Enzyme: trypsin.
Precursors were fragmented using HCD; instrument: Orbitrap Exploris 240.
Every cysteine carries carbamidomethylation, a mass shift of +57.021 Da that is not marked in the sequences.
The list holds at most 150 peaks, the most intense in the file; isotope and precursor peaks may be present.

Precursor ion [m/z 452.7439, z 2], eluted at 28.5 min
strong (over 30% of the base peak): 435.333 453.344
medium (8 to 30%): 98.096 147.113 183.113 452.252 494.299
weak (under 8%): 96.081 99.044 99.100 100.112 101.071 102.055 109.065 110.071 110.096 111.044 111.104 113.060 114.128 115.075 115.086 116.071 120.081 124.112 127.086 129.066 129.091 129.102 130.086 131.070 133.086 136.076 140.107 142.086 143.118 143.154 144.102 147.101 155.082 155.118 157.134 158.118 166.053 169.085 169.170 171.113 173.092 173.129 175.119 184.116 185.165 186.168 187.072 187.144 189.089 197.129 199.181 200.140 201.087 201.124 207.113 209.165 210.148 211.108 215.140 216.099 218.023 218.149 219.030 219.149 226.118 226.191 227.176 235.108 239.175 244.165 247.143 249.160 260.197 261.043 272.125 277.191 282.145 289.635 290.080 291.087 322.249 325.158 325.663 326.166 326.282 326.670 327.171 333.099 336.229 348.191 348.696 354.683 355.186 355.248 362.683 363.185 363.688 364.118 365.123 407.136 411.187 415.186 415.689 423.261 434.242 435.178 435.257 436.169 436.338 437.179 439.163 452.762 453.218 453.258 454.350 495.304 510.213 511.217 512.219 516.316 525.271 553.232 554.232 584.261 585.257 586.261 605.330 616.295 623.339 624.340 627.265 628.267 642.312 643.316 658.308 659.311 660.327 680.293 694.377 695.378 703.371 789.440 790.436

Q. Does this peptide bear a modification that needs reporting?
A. Reportable modification: yes; cyclisation to pyroglutamate on the N-terminus.

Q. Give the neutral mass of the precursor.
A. 903.473 Da = 2 × (m/z − 1.00728).

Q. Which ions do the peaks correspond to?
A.
- immonium Q, 101.07
- immonium E, 102.06
- y1-H2O, 129.10
- y1-NH3, 130.09
- immonium Y, 136.08
- y1, 147.11
- a2, 183.11
- a2 M+1, 184.12
- b2, 211.11
- y2, 260.20
- internal-AEA, 272.13
- b3, 282.15
- internal-AYL, 348.19
- b4, 411.19
- y3, 423.26
- y4, 494.30
- y4 M+1, 495.30
- y5-H2O, 605.33
- y5, 623.34
- y5 M+1, 624.34
- y6, 694.38
- y6 M+1, 695.38

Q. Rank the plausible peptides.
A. (pyro)-QVAEAYLK - 0.99

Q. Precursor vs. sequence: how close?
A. Using the theoretical m/z of 452.7424, one obtains an error of +3.4 ppm.

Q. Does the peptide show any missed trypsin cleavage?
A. Zero missed sites.